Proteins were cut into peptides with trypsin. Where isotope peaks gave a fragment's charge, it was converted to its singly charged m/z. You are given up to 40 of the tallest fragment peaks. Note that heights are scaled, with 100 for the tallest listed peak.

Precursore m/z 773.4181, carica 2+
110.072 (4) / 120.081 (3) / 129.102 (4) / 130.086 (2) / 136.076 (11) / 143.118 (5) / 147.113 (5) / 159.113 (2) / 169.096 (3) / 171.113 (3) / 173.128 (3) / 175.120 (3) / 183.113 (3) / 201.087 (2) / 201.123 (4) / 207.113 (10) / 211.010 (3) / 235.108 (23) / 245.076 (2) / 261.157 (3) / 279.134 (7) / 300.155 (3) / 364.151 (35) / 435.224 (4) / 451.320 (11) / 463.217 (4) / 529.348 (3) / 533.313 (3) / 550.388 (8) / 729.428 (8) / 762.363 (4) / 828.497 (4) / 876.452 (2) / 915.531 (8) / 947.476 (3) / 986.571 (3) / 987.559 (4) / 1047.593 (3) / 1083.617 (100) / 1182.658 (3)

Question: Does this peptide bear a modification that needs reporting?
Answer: None to report.

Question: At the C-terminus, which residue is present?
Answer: R, arginine.

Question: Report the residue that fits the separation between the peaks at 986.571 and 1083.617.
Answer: Subtraction gives 97.046, which matches the residue mass of proline (P) (97.053).

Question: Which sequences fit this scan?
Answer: YAEVPASVAEAIVAR, 0.99

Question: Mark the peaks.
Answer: {"y11": 1083.62, "b3": 364.15, "b2": 235.11, "imm. Y": 136.08, "a2": 207.11, "y9": 915.53, "y7": 729.43, "int VA-CO": 143.12, "a4": 435.22, "b4": 463.22, "y8": 828.50, "y10": 986.57, "int AEV": 300.16, "y5": 529.35, "int PA": 169.10, "y1": 175.12, "int VA": 171.11, "y11-H2O++": 533.31, "int AE": 201.09}

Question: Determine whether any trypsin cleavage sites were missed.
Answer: No, none.